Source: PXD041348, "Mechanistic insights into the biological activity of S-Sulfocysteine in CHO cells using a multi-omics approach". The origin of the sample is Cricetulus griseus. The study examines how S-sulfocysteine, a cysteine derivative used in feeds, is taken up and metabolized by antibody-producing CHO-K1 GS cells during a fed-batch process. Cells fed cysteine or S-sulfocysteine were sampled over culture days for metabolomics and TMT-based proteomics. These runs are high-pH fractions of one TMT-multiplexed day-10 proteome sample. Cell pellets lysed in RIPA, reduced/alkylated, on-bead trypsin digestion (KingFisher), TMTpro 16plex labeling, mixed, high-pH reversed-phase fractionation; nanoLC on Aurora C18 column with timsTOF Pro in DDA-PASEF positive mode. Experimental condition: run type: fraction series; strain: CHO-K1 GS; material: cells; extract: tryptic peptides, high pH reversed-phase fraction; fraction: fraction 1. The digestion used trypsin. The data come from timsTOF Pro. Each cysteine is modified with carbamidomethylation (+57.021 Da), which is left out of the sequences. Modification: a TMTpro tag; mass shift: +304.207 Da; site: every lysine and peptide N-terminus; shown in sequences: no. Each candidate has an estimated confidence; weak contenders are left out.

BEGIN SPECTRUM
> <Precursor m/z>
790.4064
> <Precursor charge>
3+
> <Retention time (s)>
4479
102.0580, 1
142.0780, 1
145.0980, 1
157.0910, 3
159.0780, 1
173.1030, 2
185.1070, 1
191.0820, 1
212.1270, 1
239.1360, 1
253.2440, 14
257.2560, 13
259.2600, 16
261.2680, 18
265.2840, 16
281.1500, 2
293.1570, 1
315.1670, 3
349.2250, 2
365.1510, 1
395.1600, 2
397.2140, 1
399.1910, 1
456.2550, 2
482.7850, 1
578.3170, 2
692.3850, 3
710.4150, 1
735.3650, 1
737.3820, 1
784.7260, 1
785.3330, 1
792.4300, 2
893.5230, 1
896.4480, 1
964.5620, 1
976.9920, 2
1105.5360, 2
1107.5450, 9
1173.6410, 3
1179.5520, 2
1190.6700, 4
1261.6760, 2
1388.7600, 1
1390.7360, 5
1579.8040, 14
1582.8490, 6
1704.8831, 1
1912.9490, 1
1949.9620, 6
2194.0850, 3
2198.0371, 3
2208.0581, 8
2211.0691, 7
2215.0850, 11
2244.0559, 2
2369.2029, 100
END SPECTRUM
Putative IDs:
1. DASSAQDEAPEALAPRPPSR, 90%
Modified residues: only the fixed ones | Elemental formula: C93[13C]7H162N28[15N]2O36 | Theoretical neutral mass: 2368.1944 Da | Intensity explained: 43% | Residues whose order the peaks leave open: A2-S3, A5-D7, P10-E11, L13-R16, P17-R20
Peak assignments: 456.2550 (y4), 482.7850 (y9^2), 578.3170 (b3), 692.3850 (y6-17), 784.7260 (precursor-17^3), 893.5230 (y8), 896.4480 (y17^2), 964.5620 (y9), 1173.6410 (y11-17), 1179.5520 (b9), 1190.6700 (y11), 1261.6760 (y12), 1390.7360 (y13), 1704.8831 (y16), 1949.9620 (y19), 2369.2029 (precursor)